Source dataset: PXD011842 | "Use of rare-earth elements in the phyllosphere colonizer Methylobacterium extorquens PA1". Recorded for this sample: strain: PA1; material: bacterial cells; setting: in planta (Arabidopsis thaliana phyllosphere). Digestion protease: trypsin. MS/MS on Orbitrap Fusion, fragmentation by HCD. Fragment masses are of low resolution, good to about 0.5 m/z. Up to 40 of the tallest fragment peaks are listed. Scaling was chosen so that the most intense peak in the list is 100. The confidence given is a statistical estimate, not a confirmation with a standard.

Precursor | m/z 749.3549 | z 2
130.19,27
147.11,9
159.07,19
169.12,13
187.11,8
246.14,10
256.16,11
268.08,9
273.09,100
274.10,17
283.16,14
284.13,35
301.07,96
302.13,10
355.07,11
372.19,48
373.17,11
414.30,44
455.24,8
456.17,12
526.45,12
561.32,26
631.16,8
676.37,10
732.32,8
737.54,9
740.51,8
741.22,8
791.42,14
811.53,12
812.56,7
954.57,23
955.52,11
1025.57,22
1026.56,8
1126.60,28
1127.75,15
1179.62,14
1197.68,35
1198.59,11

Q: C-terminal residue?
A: Lysine, symbol K.

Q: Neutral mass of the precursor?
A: Subtract 1.00728 from the m/z and multiply the result by 2: 1496.695 Da.

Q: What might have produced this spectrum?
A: NWATAYDDFPAVK
ID confidence: 0.99
Close rivals: none in contention

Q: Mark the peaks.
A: 147.11 is y1 | 246.14 is y2 | 414.30 is y4 | 561.32 is y5 | 676.37 is y6 | 791.42 is y7 | 954.57 is y8 | 1025.57 is y9 | 1126.60 is y10 | 1197.68 is y11 | 301.07 is b2 | 372.19 is b3 | 130.19 is y1-NH3 | 1179.62 is y11-H2O | 283.16 is b2-H2O | 284.13 is b2-NH3 | 355.07 is b3-NH3 | 455.24 is b4-H2O | 456.17 is b4-NH3 | 273.09 is a2 | 740.51 is parent-H2O^2 | 159.07 is imm. W | 373.17 is b3 13C | 955.52 is y8 13C | 1026.56 is y9 13C | 1127.75 is y10 13C | 1198.59 is y11 13C

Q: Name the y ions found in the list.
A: y1, y2, y4, y5, y6, y7, y8, y9, y10 and y11.

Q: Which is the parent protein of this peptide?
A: ABC transporter substrate-binding protein (KEC54_01460, A0AAX3WHR3), residues 312 to 324 (shared; other genes: 2).

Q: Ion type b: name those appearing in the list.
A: b2 and b3.

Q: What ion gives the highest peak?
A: m/z 273.09 is due to a2, that is, the first 2 residues (NW), charge 1+, minus CO.